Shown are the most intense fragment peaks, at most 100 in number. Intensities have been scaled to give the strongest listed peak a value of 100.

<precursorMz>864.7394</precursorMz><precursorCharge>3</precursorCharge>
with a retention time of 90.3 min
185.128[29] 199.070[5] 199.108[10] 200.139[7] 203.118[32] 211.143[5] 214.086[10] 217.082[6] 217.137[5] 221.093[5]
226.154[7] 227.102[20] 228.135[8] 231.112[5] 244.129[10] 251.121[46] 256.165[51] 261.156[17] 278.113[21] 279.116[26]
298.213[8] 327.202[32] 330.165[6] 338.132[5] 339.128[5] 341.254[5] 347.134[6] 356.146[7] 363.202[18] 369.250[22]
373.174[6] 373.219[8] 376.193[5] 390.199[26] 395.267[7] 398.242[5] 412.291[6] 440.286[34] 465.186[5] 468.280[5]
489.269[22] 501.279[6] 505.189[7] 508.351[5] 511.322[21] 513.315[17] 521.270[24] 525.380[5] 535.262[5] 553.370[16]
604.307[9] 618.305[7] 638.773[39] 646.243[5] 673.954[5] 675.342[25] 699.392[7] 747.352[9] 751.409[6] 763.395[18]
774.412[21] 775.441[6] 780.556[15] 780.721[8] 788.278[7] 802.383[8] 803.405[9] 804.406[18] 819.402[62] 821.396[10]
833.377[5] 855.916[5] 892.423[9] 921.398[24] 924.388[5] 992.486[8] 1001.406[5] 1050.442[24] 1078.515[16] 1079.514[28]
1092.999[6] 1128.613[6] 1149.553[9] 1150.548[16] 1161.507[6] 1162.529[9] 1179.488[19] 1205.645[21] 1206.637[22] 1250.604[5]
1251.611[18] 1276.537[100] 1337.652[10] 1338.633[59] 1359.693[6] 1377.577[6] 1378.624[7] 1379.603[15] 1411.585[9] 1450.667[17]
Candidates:
#1 LAALALASSENSSTPEEC[Propionamide]EEVNEK, 85%
Modified residues: propionamide on C18
Molecular formula: C106H174N28O45S
Calculated mass: 2591.1909 Da
Share of listed intensity explained: 34%
Backbone bonds with an ion: 14 of 23
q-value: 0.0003
Species: Mus musculus
Order taken from the database: L1-A2, A7-S13, N22-K24
Ions assigned: 185.128 (b2) | 256.165 (b3) | 298.213 (int. LAL) | 327.202 (int. AALA) | 338.132 (int. PEE-H2O) | 341.254 (a4) | 356.146 (int. PEE) | 369.250 (b4) | 373.174 (y3-NH3) | 390.199 (y3) | 412.291 (a5) | 440.286 (b5) | 489.269 (y4) | 553.370 (b6) | 618.305 (y5) | 638.773 (y10++) | 747.352 (y6) | 788.278 (int. PEEC[Propionamide]EE) | 921.398 (y7) | 1050.442 (y8) | 1179.488 (y9) | 1276.537 (y10) | 1377.577 (y11)

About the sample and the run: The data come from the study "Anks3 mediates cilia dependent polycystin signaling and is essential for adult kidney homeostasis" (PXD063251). The material is from Mus musculus. Proteolysis was carried out with trypsin. Instrument used: Q Exactive Plus.